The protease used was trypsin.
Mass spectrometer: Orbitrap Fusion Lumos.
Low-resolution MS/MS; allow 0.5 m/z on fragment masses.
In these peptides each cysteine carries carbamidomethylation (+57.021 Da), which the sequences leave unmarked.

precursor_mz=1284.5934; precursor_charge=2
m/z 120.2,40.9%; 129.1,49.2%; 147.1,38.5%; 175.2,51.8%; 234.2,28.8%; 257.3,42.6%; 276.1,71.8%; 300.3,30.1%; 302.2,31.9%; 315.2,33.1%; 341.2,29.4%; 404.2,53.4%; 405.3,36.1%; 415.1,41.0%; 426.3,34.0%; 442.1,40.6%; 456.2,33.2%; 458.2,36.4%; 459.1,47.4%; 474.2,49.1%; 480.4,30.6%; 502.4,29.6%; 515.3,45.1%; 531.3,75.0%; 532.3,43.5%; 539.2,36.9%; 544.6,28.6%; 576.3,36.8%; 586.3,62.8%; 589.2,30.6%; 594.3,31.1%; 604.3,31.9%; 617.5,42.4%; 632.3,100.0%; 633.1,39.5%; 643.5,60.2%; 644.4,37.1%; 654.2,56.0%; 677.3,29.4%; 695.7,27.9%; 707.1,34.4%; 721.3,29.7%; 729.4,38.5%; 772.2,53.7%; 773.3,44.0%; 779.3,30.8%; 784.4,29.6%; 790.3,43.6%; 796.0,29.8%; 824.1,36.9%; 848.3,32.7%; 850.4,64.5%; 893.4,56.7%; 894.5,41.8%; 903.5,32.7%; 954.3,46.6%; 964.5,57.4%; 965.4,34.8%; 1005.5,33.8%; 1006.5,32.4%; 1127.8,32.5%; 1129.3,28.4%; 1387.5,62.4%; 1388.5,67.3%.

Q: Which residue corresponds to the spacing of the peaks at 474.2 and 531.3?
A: They sit 57.1 apart, and that matches glycine (G) (residue mass 57.0).

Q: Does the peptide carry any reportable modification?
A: No reportable modification.

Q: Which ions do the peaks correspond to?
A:
175.2,y1 +R
276.1,y2 +T
474.2,y4 +PT
531.3,y5 +G
632.3,y6 +T
779.3,y7 +F
893.4,y8 +N
964.5,y9 +A
604.3,b5
790.3,b6 +W
903.5,b7 +L
458.2,b4-H2O
120.2,immonium F
633.1,y6 isotope
894.5,y8 isotope
965.4,y9 isotope

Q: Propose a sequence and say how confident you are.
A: EAFQQWLDYPYYANFTGPTTR
Confidence: 0.99